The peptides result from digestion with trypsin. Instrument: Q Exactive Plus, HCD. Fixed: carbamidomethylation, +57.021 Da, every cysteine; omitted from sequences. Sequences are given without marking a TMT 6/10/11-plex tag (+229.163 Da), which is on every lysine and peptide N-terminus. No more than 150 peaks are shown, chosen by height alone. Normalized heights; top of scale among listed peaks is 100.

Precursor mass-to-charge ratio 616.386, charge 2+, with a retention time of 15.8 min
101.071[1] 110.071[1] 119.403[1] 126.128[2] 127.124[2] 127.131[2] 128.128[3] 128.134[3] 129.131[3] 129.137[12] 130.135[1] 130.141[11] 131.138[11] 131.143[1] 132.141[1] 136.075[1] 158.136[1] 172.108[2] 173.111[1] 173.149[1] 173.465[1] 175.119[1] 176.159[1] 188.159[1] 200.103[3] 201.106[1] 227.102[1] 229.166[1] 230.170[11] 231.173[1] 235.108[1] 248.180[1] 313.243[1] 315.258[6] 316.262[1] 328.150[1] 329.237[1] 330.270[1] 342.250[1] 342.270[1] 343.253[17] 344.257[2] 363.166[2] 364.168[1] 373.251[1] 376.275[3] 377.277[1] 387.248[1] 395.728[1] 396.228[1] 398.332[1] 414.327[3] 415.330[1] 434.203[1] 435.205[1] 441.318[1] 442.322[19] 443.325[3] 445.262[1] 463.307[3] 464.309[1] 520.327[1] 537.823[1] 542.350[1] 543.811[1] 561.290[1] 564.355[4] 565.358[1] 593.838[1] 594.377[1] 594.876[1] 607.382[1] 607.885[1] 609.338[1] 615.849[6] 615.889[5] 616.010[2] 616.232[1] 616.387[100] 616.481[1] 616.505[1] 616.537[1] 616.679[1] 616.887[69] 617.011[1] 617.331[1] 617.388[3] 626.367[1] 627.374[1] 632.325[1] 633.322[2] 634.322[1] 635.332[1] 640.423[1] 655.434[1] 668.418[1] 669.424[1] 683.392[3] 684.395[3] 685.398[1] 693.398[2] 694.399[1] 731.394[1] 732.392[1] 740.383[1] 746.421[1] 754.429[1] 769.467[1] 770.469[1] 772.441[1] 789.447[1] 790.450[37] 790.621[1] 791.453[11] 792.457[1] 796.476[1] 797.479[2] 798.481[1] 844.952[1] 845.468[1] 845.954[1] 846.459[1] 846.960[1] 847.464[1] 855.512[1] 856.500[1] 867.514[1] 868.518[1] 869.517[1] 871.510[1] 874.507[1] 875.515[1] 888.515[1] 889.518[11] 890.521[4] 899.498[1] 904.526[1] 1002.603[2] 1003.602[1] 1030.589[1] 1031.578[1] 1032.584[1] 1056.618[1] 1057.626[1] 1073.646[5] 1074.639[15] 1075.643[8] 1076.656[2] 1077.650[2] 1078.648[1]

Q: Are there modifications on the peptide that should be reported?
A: None to report.

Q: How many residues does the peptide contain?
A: Residue count: 7.

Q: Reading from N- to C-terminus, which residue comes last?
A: K (lysine).

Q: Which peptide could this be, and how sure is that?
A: IVPETSK
Match confidence: 0.99

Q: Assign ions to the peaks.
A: 616.39 = precursor^2; 790.45 = y(5); 442.32 = b(2); 343.25 = b(1); 129.14 = tag reporter; 230.17 = whole tag; 130.14 = tag reporter; 889.52 = y(6); 791.45 = y(5) 13C; 131.14 = tag reporter; 315.26 = a(1); 564.36 = y(3); 890.52 = y(6) 13C; 443.33 = b(2) 13C; 463.31 = y(2); 128.13 = tag reporter; 128.13 = tag reporter; 376.28 = y(1); 129.13 = tag reporter; 414.33 = a(2); 127.13 = tag reporter; 126.13 = tag reporter; 127.12 = tag reporter; 344.26 = b(1) 13C; 693.40 = y(4); 668.42 = b(4); 395.73 = y(5)^2; 772.44 = y(5)-18; 464.31 = y(2) 13C; 607.38 = precursor-18^2; 565.36 = y(3) 13C; 231.17 = whole tag 13C; 607.89 = precursor-18^2 13C; 856.50 = b(6); 769.47 = b(5); 694.40 = y(4) 13C; 377.28 = y(1) 13C; 130.14 = tag reporter; 445.26 = y(6)^2; 316.26 = a(1) 13C; 415.33 = a(2) 13C; 792.46 = y(5) 13C2; 227.10 = internal-PE; 396.23 = y(5)^2 13C; 131.14 = tag reporter; 871.51 = y(6)-18; 669.42 = b(4) 13C; 770.47 = b(5) 13C; 640.42 = a(4); 328.15 = internal-PET; 132.14 = tag reporter 13C

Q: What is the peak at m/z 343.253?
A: Identity of m/z 343.253: b(1) - the first residue (I), charge 1+.

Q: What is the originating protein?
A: Nuclear movement protein nudC (CTHT_0060780, G0SF47, Chaetomium thermophilum), residues 150 to 156.